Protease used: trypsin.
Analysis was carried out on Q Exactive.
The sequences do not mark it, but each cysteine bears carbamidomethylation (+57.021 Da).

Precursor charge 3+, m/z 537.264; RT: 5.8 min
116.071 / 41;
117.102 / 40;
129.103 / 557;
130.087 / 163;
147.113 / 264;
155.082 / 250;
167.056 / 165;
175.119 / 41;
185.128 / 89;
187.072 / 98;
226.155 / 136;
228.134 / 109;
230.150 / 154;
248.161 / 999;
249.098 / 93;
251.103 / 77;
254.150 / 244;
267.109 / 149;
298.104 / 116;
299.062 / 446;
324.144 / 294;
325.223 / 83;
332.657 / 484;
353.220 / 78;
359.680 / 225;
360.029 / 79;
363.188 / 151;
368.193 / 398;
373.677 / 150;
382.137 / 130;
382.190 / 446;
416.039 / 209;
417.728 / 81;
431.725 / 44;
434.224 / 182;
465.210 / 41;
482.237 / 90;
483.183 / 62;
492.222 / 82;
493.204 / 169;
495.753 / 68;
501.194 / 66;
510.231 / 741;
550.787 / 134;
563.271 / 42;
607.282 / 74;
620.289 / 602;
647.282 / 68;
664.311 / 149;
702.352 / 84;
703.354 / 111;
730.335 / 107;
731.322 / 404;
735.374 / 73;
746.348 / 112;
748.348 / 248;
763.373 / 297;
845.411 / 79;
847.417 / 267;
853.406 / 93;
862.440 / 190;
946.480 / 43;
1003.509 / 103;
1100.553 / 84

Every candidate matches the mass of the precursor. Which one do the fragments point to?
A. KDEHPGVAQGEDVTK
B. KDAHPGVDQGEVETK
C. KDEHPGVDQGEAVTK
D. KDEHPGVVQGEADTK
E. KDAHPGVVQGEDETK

(D)
Matched b and y ions stand at 13 for A, 2 for B, 13 for C, 21 for D and 3 for E.

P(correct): 99%
Peak assignments: 248.161 y(2) | 510.231 b(4) | 620.289 y(6) | 129.103 y(1)-H2O | 332.657 b(6)++ | 382.190 b(7)++ | 731.322 y(7)-NH3 | 763.373 b(7) | 324.144 b(6)-NH3++ | 847.417 y(8) | 147.113 y(1) | 155.082 PG internal | 748.348 y(7) | 254.150 PGV internal | 862.440 b(8) | 434.224 y(4) | 493.204 b(4)-NH3 | 130.087 y(1)-NH3 | 230.150 y(2)-H2O | 363.188 y(3) | 373.677 b(7)-NH3++ | 267.109 EH internal | 664.311 b(6) | 550.787 y(11)++ | 382.137 DEH internal | 746.348 b(7)-NH3 | 228.134 VQ internal | 730.335 y(7)-H2O | 1003.509 y(10) | 187.072 GE internal | 249.098 EH-H2O internal | 482.237 a(4) | 1100.553 y(11) | 492.222 b(4)-H2O | 845.411 b(8)-NH3 | 353.220 PGVV internal | 607.282 b(5) | 735.374 a(7) | 495.753 b(9)++ | 647.282 b(6)-NH3 | 431.725 b(8)++ | 946.480 y(9) | 563.271 y(5) | 116.071 y(2)-NH3++